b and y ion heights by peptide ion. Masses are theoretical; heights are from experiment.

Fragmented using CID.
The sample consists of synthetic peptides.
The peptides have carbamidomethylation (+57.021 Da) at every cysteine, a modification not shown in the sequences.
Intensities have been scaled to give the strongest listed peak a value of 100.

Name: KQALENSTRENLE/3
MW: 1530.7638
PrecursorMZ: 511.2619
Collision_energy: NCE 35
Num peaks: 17
148.060 7 y(1)
261.145 9 y(2)
342.687 5 b(6)²⁺
386.203 14 b(7)²⁺
424.709 9 y(7)²⁺
436.727 5 b(8)²⁺
441.282 7 b(4)
481.731 7 y(8)²⁺
514.778 7 b(9)²⁺
570.325 9 b(5)
579.299 12 b(10)²⁺
636.321 60 b(11)²⁺
660.331 7 y(5)
684.367 70 b(6)
692.863 100 b(12)²⁺
702.342 2 y(12)²⁺
761.379 7 y(6)

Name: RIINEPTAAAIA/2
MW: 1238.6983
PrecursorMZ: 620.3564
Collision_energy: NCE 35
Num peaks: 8
203.139 2 y(2)
483.772 3 b(9)²⁺
519.291 35 b(10)²⁺
575.833 100 b(11)²⁺
626.362 2 b(5)
895.500 2 b(8)
966.537 4 b(9)
1037.574 17 b(10)

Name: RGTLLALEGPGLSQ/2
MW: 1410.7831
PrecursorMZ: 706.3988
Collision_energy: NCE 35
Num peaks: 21
234.108 13 y(2)
347.193 2 y(3)
428.262 5 b(4)
501.267 30 y(5)
504.795 2 b(10)²⁺
533.306 15 b(11)²⁺
541.346 24 b(5)
558.288 76 y(6)
589.848 26 b(12)²⁺
612.383 34 b(6)
633.364 35 b(13)²⁺
687.331 24 y(7)
725.467 44 b(7)
800.415 24 y(8)
854.509 100 b(8)
871.452 15 y(9)
911.531 38 b(9)
984.536 4 y(10)
1065.605 13 b(11)
1178.689 58 b(12)
1265.721 23 b(13)

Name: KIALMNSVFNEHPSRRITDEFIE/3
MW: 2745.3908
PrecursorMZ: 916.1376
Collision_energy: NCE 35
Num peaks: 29
426.307 1 b(4)
537.255 1 y(4)
557.348 2 b(5)
671.391 1 b(6)
681.854 4 y(11)²⁺
692.856 1 b(12)²⁺
741.382 3 b(13)²⁺
750.384 23 y(12)²⁺
758.423 1 b(7)
814.905 4 y(13)²⁺
857.491 5 b(8)
862.949 1 b(15)²⁺
871.926 2 y(14)²⁺
940.999 1 b(16)²⁺
945.461 8 y(15)²⁺
994.995 6 y(16)²⁺
1022.515 1 y(8)
1038.511 12 y(17)²⁺
1095.532 31 y(18)²⁺
1105.579 21 b(19)²⁺
1161.053 45 y(19)²⁺
1170.100 2 b(20)²⁺
1178.616 1 y(9)
1217.595 30 y(20)²⁺
1243.634 8 b(21)²⁺
1247.645 5 b(11)
1253.113 100 y(21)²⁺
1300.176 5 b(22)²⁺
1309.655 44 y(22)²⁺

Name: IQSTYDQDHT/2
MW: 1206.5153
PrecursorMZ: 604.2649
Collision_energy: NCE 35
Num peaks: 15
242.150 24 b(2)
329.182 5 b(3)
372.151 1 y(3)
430.230 3 b(4)
483.694 3 y(8)²⁺
500.210 6 y(4)
544.736 5 b(9)²⁺
547.723 13 y(9)²⁺
593.293 8 b(5)
615.237 10 y(5)
708.320 4 b(6)
778.300 9 y(6)
879.348 13 y(7)
966.380 100 y(8)
1094.438 2 y(9)

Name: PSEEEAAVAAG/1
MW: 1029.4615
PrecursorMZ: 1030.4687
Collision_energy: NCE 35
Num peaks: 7
443.177 8 b(4)
572.220 9 b(5)
643.257 11 b(6)
714.294 32 b(7)
813.362 77 b(8)
884.400 77 b(9)
955.437 100 b(10)

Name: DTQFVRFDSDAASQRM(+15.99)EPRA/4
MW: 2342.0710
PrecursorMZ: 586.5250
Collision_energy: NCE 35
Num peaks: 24
217.082 2 b(2)
343.209 3 y(3)
345.140 2 b(3)
374.193 1 b(6)²⁺
492.209 3 b(4)
495.743 6 y(8)²⁺
505.241 3 b(8)²⁺
531.261 9 y(9)²⁺
532.907 17 y(14)³⁺
548.757 2 b(9)²⁺
566.780 13 y(10)²⁺
575.604 1 b(15)³⁺
606.270 1 b(10)²⁺
617.964 32 y(16)³⁺
624.294 6 y(11)²⁺
641.789 1 b(11)²⁺
666.987 1 y(17)³⁺
667.810 100 y(12)²⁺
677.307 1 b(12)²⁺
709.673 72 y(18)³⁺
725.323 3 y(13)²⁺
747.378 3 b(6)
752.015 1 b(19)³⁺
798.857 5 y(14)²⁺

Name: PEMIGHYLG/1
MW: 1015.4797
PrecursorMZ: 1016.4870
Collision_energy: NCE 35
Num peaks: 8
471.227 2 b(4)
489.246 1 y(4)
546.267 2 y(5)
659.351 1 y(6)
665.308 6 b(6)
790.392 3 y(7)
828.371 23 b(7)
941.455 100 b(8)

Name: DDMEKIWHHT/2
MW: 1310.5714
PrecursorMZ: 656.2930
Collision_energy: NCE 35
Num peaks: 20
231.061 1 b(2)
257.124 14 y(2)
362.102 5 b(3)
394.183 10 y(3)
411.224 3 y(6)²⁺
475.746 3 y(7)²⁺
491.144 15 b(4)
528.234 2 b(8)²⁺
541.266 40 y(8)²⁺
580.263 24 y(4)
596.764 100 b(9)²⁺
598.779 22 y(9)²⁺
619.239 7 b(5)
693.347 19 y(5)
732.323 25 b(6)
821.442 17 y(6)
918.403 15 b(7)
950.484 6 y(7)
1055.462 46 b(8)
1081.525 1 y(8)

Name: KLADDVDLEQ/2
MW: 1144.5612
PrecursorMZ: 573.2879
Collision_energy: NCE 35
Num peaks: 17
242.186 2 b(2)
276.119 11 y(2)
313.223 3 b(3)
389.203 7 y(3)
428.250 10 b(4)
435.732 3 b(8)²⁺
500.253 16 b(9)²⁺
504.230 23 y(4)
543.277 13 b(5)
603.298 4 y(5)
642.346 35 b(6)
718.325 3 y(6)
757.373 13 b(7)
833.352 4 y(7)
870.457 42 b(8)
904.389 2 y(8)
999.499 100 b(9)

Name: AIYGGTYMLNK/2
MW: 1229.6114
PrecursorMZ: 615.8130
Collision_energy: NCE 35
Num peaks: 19
185.128 3 b(2)
261.156 5 y(2)
348.192 6 b(3)
374.240 5 y(3)
405.213 4 b(4)
462.235 2 b(5)
505.280 6 y(4)
523.752 100 y(9)²⁺
563.282 5 b(6)
580.294 4 y(10)²⁺
668.344 8 y(5)
726.346 3 b(7)
769.391 5 y(6)
826.413 15 y(7)
857.386 4 b(8)
883.434 31 y(8)
970.470 6 b(9)
1046.498 44 y(9)
1084.513 4 b(10)